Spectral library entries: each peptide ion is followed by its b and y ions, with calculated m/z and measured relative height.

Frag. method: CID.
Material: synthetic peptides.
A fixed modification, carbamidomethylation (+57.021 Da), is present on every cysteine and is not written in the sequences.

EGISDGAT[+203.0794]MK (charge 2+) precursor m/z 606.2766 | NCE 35
187.071 12 b2
278.153 17 y2
300.155 31 b3
355.673 2 y5++
387.187 9 b4
456.703 2 y7++
502.214 34 b5
513.245 8 y8++
541.755 11 y9++
559.236 4 b6
582.280 20 y3
630.273 10 b7
653.317 8 y4
710.339 65 y5
825.366 27 y6
912.398 100 y7
934.400 1 b8
1025.482 5 y8
1065.440 3 b9

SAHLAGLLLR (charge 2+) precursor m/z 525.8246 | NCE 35
175.119 2 y1
288.203 3 y2
296.135 21 b3
401.287 4 y3
409.219 19 b4
446.790 100 y8++
480.257 17 b5
482.309 2 y9++
514.371 4 y4
537.278 2 b6
571.393 30 y5
642.430 51 y6
650.362 3 b7
755.514 30 y7
763.446 3 b8
876.530 2 b9
892.573 1 y8

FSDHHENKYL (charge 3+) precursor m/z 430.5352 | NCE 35
132.102 2 y1
235.108 6 b2
295.165 8 y2
312.630 5 b5++
333.676 3 y5++
350.135 8 b3
377.151 9 b6++
402.206 15 y6++
423.260 3 y3
470.735 41 y7++
487.194 3 b4
498.220 10 b8++
528.249 36 y8++
537.303 5 y4
571.765 100 y9++
579.752 24 b9++
624.253 3 b5
666.346 4 y5
803.405 3 y6

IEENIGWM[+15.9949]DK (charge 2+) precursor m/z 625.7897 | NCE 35
243.134 15 b2
262.140 3 y2
372.177 7 b3
383.184 1 y6++
409.175 14 y3
440.205 4 y7++
486.219 14 b4
504.726 7 y8++
569.248 7 y9++
595.254 24 y4
599.304 35 b5
652.276 100 y5
656.325 4 b6
765.360 15 y6
842.404 6 b7
879.403 19 y7
989.440 5 b8
1008.445 52 y8
1104.467 6 b9
1137.488 5 y9

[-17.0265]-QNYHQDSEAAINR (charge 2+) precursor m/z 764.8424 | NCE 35
289.162 11 y2
380.701 3 y7++
385.149 2 b6++
402.246 14 y3
473.283 29 y4
493.186 2 b8++
526.204 51 b4
528.705 2 b9++
544.320 59 y5
570.773 54 y10++
652.305 13 y11++
654.263 56 b5
673.363 18 y6
677.787 1 b12++
760.395 7 y7
769.290 6 b6
856.322 9 b7
875.422 94 y8
985.365 35 b8
1003.480 100 y9
1056.402 28 b9
1127.439 22 b10
1140.539 5 y10
1240.523 17 b11
1354.566 7 b12

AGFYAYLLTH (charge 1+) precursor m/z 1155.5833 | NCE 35
370.208 7 y3
439.198 6 b4
483.293 20 y4
510.235 13 b5
646.356 17 y5
673.298 40 b6
717.393 17 y6
786.382 100 b7
880.456 16 y7
899.466 78 b8
1000.514 60 b9
1027.525 5 y8
1084.546 4 y9

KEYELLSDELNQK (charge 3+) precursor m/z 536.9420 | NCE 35
258.145 4 b2
275.171 4 y2
316.174 4 y5++
332.171 5 b5++
373.688 15 y6++
389.214 100 y3
417.204 78 y7++
421.208 4 b3
432.229 27 b7++
473.746 29 y8++
489.743 18 b8++
502.298 38 y4
550.251 11 b4
554.264 24 b9++
594.809 2 y10++
610.806 40 b10++
631.341 24 y5
663.335 73 b5
667.827 13 b11++
676.341 4 y11++
731.857 33 b12++
740.862 4 y12++
746.368 25 y6
776.419 56 b6
833.400 58 y7
863.451 11 b7
946.484 2 y8
978.478 4 b8
1107.520 7 b9

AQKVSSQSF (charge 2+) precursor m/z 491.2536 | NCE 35
166.086 14 y1
200.103 35 b2
253.118 18 y2
328.198 17 b3
365.198 1 b7++
381.177 7 y3
391.706 2 y7++
408.714 12 b8++
427.266 36 b4
455.735 15 y8++
468.209 27 y4
514.298 30 b5
555.241 22 y5
601.330 9 b6
654.309 56 y6
729.389 19 b7
782.404 100 y7
816.421 8 b8

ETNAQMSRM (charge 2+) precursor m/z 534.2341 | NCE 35
231.098 3 b2
262.620 2 y4++
306.159 29 y2
326.649 30 y5++
345.140 4 b3
362.167 2 y6++
393.191 71 y3
416.178 10 b4
419.189 10 y7++
459.709 27 b8++
469.713 5 y8++
524.232 100 y4
544.236 3 b5
652.291 60 y5
675.277 7 b6
723.328 14 y6
762.309 4 b7
837.371 13 y7
918.410 8 b8

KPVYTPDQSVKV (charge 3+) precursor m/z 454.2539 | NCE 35
173.128 4 y3++
216.644 3 y4++
226.155 4 b2
244.647 3 b4++
246.181 15 y2
280.674 16 y5++
295.171 13 b5++
325.223 9 b3
343.697 1 b6++
345.250 18 y3
386.714 100 y7++
401.211 37 b7++
432.282 60 y4
437.237 27 y8++
465.240 31 b8++
488.287 22 b4
508.756 13 b9++
518.769 6 y9++
558.290 10 b10++
560.340 24 y5
568.303 6 y10++
589.334 70 b5
616.830 3 y11++
622.338 91 b11++
675.367 7 y6
772.420 13 y7
801.414 9 b7
1115.573 6 b10

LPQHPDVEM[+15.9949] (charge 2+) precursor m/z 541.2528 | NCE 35
166.053 26 y1
211.144 4 b2
295.096 13 y2
339.203 2 b3
394.164 10 y3
436.184 3 y7++
458.730 30 b8++
476.262 79 b4
484.711 95 y8++
509.191 57 y4
573.314 2 b5
606.244 65 y5
688.341 14 b6
743.303 9 y6
787.410 60 b7
871.361 6 y7
916.452 100 b8
968.414 7 y8

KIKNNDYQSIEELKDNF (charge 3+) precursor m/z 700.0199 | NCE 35
242.186 3 b2
242.666 3 b4++
262.129 2 y4++
280.129 3 y2
357.201 14 b6++
370.281 7 b3
383.193 5 y6++
395.156 3 y3
438.732 8 b7++
447.714 5 y7++
484.324 7 b4
502.762 22 b8++
504.256 10 y8++
523.251 37 y4
546.278 31 b9++
547.772 10 y9++
598.367 7 b5
602.820 95 b10++
611.801 17 y10++
636.335 63 y5
667.341 68 b11++
693.333 3 y11++
713.394 22 b6
731.862 29 b12++
750.846 10 y12++
765.378 42 y6
788.404 49 b13++
852.452 25 b14++
864.889 3 y14++
876.457 39 b7
894.420 100 y7
909.965 29 b15++
928.937 10 y15++
966.987 63 b16++
985.479 24 y16++
1004.516 10 b8
1007.504 34 y8
1091.548 5 b9
1094.536 32 y9
1204.632 7 b10
1222.595 3 y10

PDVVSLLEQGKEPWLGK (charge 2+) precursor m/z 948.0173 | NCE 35
312.155 13 b3
317.218 10 y3
411.224 18 b4
498.256 10 b5
503.298 8 y4
583.824 3 b11++
600.350 100 y5
611.340 15 b6
648.346 5 b12++
696.872 10 b13++
699.393 8 y12++
724.424 18 b7
729.393 21 y6
742.909 15 y13++
789.912 10 b14++
792.443 13 y14++
841.977 62 y15++
846.454 18 b15++
853.467 26 b8
857.488 15 y7
874.965 28 b16++
899.491 18 y16++
914.509 56 y8
981.525 23 b9
1038.547 13 b10
1042.568 26 y9
1166.642 28 b11
1171.611 54 y10
1284.695 38 y11
1295.684 77 b12
1392.737 5 b13
1397.779 8 y12
1484.811 23 y13
1578.816 18 b14
1691.900 15 b15